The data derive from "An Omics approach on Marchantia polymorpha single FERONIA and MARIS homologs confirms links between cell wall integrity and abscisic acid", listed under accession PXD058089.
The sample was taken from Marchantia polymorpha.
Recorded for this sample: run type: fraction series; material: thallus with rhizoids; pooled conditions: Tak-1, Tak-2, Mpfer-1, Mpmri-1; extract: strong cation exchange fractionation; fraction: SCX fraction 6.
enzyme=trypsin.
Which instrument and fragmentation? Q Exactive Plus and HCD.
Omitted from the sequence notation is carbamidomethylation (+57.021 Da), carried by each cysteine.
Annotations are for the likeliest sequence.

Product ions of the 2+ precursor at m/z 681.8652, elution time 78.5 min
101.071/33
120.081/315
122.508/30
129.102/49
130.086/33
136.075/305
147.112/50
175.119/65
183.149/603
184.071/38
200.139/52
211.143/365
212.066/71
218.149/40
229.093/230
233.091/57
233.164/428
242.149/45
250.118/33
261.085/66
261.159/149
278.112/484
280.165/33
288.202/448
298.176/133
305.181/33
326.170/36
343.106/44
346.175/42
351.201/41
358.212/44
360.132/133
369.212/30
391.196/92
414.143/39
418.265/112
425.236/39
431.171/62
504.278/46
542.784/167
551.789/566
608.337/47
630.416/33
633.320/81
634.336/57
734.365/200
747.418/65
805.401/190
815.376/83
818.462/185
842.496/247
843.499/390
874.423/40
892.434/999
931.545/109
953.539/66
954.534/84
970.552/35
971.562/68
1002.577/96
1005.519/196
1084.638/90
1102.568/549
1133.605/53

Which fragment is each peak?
{"immonium F": 120.081, "y1": 175.119, "int LP-CO": 183.149, "int LP": 211.143, "a2": 233.164, "b2": 261.159, "int PLS-H2O": 280.165, "y2": 288.202, "int PLS": 298.176, "b3": 358.212, "int PLSA": 369.212, "y4": 504.278, "y10-H2O(2+)": 542.784, "y10(2+)": 551.789, "y11(2+)": 608.337, "y5": 633.320, "y6": 734.365, "y7": 805.401, "y8-H2O": 874.423, "y8": 892.434, "y9": 1005.519, "y10": 1102.568}

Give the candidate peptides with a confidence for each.
FLPLSATETDLR, secure, 99%
Likely co-fragmented peptide: YNIQPDLVSIAK, charge 2, m/z 680.88; its peaks: y1 147.112, y2 218.149, b2 278.112, b3 391.196, y4 418.265, y6 630.416, y8 842.496, y9 970.552